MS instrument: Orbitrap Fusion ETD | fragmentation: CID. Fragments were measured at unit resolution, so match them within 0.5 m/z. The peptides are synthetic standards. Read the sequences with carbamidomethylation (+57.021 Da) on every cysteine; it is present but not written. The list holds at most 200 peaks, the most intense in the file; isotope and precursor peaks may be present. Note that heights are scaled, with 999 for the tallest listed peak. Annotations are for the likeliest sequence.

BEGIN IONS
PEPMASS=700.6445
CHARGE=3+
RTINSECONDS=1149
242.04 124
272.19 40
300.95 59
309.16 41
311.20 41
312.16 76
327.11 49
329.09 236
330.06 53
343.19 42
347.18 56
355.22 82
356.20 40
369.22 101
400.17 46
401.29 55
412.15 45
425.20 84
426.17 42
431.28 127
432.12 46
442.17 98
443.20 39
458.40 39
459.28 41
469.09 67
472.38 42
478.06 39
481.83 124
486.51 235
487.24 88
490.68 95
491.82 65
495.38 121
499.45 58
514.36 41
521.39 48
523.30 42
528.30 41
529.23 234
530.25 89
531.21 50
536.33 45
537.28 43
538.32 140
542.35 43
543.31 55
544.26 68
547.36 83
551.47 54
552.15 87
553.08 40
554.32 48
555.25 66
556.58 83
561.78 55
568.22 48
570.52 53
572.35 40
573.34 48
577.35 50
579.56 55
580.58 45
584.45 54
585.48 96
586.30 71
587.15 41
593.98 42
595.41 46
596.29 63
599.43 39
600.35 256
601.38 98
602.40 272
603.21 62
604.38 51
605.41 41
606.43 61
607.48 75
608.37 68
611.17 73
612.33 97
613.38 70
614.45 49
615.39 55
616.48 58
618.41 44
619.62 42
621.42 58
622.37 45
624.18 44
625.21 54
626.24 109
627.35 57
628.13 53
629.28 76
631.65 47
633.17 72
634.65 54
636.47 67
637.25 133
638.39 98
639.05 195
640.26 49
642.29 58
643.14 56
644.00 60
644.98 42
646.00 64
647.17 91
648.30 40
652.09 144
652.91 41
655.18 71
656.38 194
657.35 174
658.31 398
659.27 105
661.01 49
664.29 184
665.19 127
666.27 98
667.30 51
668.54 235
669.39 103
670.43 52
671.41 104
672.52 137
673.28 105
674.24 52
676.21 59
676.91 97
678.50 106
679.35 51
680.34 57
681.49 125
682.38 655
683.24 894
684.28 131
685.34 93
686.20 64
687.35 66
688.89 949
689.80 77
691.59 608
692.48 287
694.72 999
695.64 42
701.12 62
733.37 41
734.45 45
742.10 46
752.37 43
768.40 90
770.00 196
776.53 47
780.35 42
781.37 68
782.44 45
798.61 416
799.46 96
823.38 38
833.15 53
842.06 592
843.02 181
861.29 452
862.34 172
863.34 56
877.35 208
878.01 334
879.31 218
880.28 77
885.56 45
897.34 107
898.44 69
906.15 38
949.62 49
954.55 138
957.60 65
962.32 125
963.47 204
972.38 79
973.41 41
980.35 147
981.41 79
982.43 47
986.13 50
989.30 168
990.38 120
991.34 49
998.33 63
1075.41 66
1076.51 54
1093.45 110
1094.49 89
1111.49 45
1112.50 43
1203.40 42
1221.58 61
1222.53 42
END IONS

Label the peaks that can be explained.
312.16 -> y2 +HR, 369.22 -> y3 +G, 529.23 -> y4 +C, 600.35 -> y5 +A, 861.29 -> y7 +CT, 989.30 -> y8 +Q, 495.38 -> y8^2+, 552.15 -> y9^2+ +L, 602.40 -> y10^2+ +T, 652.09 -> y11^2+ +V, 770.00 -> y13^2+ +HV, 798.61 -> y14^2+ +G, 842.06 -> y15^2+ +S, 877.35 -> y16^2+ +A, 347.18 -> b3 +EGC, 897.34 -> b9, 1111.49 -> b11 +TL, 556.58 -> b11^2+, 963.47 -> b18^2+, 329.09 -> b3-18, 487.24 -> b5-18, 691.59 -> b13-18^2+, 694.72 -> precursor-18^3+, 530.25 -> y4 13C, 601.38 -> y5 13C, 862.34 -> y7 13C, 898.44 -> b9 13C, 990.38 -> y8 13C

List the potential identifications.
EGCASGHVVTLQCTACGHR
Estimated probability: 0.99